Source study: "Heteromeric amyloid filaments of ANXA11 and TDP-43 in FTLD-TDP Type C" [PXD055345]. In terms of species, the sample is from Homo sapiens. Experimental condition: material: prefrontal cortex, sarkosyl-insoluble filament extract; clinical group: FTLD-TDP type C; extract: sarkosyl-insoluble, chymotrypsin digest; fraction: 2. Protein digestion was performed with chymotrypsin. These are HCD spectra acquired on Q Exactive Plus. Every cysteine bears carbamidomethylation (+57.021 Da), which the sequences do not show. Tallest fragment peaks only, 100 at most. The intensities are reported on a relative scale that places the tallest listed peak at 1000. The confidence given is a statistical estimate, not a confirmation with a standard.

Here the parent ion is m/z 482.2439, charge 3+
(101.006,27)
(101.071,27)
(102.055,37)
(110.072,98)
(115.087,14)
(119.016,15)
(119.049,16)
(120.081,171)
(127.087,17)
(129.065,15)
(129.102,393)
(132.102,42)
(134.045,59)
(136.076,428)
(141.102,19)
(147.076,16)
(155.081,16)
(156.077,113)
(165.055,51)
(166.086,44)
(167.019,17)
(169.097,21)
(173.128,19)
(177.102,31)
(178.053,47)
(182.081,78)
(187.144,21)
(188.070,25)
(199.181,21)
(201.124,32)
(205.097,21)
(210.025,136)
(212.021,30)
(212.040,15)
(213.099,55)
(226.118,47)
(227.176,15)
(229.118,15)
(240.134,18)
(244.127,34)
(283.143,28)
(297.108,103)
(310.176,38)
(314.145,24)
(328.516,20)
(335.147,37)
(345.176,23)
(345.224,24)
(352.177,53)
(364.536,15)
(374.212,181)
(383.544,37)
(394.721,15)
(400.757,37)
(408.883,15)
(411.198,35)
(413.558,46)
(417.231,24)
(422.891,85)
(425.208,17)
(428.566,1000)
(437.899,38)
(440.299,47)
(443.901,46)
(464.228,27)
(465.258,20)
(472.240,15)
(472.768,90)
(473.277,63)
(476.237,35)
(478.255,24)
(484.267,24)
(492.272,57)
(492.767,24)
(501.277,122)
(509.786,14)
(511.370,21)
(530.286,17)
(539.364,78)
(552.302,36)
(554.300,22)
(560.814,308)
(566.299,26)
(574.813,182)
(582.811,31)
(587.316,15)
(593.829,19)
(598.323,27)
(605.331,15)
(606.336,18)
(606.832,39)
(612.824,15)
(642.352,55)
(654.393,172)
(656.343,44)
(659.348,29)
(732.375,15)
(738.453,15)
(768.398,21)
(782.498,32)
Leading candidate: RSSRSEIKGFYD
P(correct): 0.85
PTMs: none | Precursor mass error: -0.5 ppm | Matched intensity: 24% | Source protein: Heterogeneous nuclear ribonucleoprotein H3 (HNRNPH3, P31942) | Neutral mass: 1443.710 Da | Peptide ends: one end was not made by the enzyme | Residues whose order the peaks leave open: R1-E6, I7-K8
What each peak is:
Imm-Y: 136.076
b10++: 574.813
Imm-F: 120.081
b9++: 501.277
y2: 297.108
b8++: 472.768
y1: 134.045
b9-H2O++: 492.272
b6++: 352.177
b11++: 656.343
Imm-E: 102.055
prec-H2O+++: 476.237
b10-NH3++: 566.299
b3-NH3: 314.145
b9-NH3++: 492.767